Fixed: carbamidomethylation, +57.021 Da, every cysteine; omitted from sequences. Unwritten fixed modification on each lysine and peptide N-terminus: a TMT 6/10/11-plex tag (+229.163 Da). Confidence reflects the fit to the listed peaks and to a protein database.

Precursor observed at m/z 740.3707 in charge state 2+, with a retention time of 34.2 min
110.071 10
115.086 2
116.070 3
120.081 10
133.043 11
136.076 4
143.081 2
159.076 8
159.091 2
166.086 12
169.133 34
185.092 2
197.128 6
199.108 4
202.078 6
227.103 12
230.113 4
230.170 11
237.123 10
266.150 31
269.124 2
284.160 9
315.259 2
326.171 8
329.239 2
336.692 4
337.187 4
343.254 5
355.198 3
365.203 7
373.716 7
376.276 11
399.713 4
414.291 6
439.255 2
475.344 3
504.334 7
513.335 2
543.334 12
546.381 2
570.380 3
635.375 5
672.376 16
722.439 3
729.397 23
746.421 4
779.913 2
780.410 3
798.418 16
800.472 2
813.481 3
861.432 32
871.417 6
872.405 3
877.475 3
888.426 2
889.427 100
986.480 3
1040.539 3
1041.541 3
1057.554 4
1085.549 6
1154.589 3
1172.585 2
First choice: IAEEGCPVSAAF, probability 0.99
Calculated monoisotopic mass: 1478.7278 Da; Precursor error: -0.7 ppm; Explained intensity: 69%; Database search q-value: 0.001; Neutral mass: 1478.727 Da; Termini: one end was not made by the enzyme
What each peak is: 889.427 (b6), 169.133 (internal PV-CO), 861.432 (a6), 266.150 (internal PVS-H2O), 729.397 (b5), 672.376 (b4), 166.086 (y1), 543.334 (b3), 230.170 (tag ion), 133.043 (imm. C(cam)), 237.123 (y2), 120.081 (imm. F), 284.160 (internal PVS), 159.076 (internal SA), 1085.549 (b8), 197.128 (internal PV), 871.417 (b6-H2O), 414.291 (b2), 343.254 (b1), 230.113 (internal SAA), 1057.554 (a8), 355.198 (internal PVSA), 986.480 (b7), 143.081 (internal AA), 1172.585 (b9), 315.259 (a1), 115.086 (internal AA-CO)

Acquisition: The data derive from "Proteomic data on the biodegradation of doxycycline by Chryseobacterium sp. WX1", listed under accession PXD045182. The sample was prepared from Chryseobacterium sp. P567. Recorded for this sample: strain: WX1; material: cells; time: 24 h; medium: doxycycline degradation medium. Cleaved with trypsin. Peptides were fragmented with HCD and the spectra were recorded on Orbitrap Exploris 480.